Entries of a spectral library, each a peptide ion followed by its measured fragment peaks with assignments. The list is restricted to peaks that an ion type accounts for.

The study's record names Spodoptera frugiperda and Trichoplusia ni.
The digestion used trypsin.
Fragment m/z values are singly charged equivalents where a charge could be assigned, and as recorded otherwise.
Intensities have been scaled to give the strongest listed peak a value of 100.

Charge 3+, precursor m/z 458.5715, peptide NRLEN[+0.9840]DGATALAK
	503.32(100) y5
	513.28(74) b4
	800.36(53) b7
	129.10(47) y1-H2O
	271.15(43) b2
	218.15(42) y2
	402.27(41) y4
	147.11(40) y1
	331.23(40) y3
	628.31(31) b5
	384.24(29) b3
	631.38(28) y7
	254.12(27) b2-NH3
	743.34(27) b6
	286.18(15) int(TAL)
	130.09(14) y1-NH3
	307.19(14) y7-H2O^2
	173.09(13) int(AT)
	782.35(10) b7-H2O
	252.16(9) y5^2
	485.28(9) a4
	357.21(8) int(ATAL)
Confidence: near certain

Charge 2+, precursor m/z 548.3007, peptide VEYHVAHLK
	867.48(100) y7
	704.42(68) y6
	229.12(42) b2
	201.12(39) a2
	567.36(38) y5
	996.52(31) y8
	468.29(25) y4
	129.10(23) y1-H2O
	147.11(23) y1
	836.41(21) b7
	489.77(19) y8-H2O^2
	529.24(16) b4
	260.20(16) y2
	301.13(15) int(YH)
	418.71(15) b7^2
	699.35(14) b6
	136.08(14) immonium Y
	397.26(6) y3
	130.09(6) y1-NH3
	628.32(6) b5
	808.42(5) a7
	490.26(5) y8-NH3^2
	273.14(5) int(YH-CO)
	400.20(4) int(YHV)
	501.25(4) a4
	475.25(4) b8^2
	308.17(3) int(HVA)
Confidence: near certain

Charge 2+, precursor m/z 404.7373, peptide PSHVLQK
	129.10(100) y1-H2O
	110.07(76) immonium H
	147.11(57) y1
	624.38(52) y5
	711.41(50) y6
	130.09(48) y1-NH3
	324.17(46) int(SHV)
	322.15(38) b3
	421.22(38) b4
	225.10(36) int(SH)
	157.10(34) a2
	388.26(33) y3
	258.14(32) y2-NH3
	487.32(25) y4
	237.13(23) int(HV)
	304.14(23) b3-H2O
	534.30(20) b5
	437.25(18) int(SHVL)
	209.14(18) int(HV-CO)
	257.16(15) y2-H2O
	275.17(15) y2
	185.09(15) b2
	242.15(14) int(LQ)
	506.31(13) a5
	393.22(13) a4
	808.47(11) prec
	350.22(11) int(HVL)
	694.39(8) y6-NH3
	478.28(8) int(HVLQ)
	306.16(7) int(SHV-H2O)
	207.09(5) int(SH-H2O)
	185.16(5) int(VL-CO)
	213.16(4) int(VL)
	607.35(4) y5-NH3
Confidence: near certain

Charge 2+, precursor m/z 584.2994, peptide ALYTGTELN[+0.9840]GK
	719.36(100) y7
	136.08(86) immonium Y
	983.47(80) y9
	820.41(79) y8
	157.13(75) a2
	204.13(45) y2
	185.13(40) b2
	319.16(37) y3
	432.25(19) y4
	701.34(18) y7-H2O
	237.12(16) int(YT-CO)
	265.12(9) int(YT)
	561.28(8) y5
	348.19(7) b3
	662.34(7) y6
	147.11(7) y1
	483.24(6) y9-H2O^2
	802.40(6) y8-H2O
	129.10(5) y1-H2O
	186.12(4) y2-H2O
Confidence: near certain

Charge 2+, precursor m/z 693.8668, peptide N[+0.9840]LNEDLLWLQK
	201.12(100) a2
	574.33(62) y4
	915.53(41) y7
	1158.61(41) y9
	687.42(36) y5
	388.26(30) y3
	244.09(28) int(NE)
	229.12(26) b2
	147.11(25) y1
	800.50(23) y6
	275.17(19) y2
	1044.57(10) y8
	343.16(10) b3
	472.20(10) b4
	257.16(9) y2-H2O
	159.09(9) immonium W
	258.14(8) y2-NH3
	129.10(8) y1-H2O
	359.12(7) int(NED)
Confidence: near certain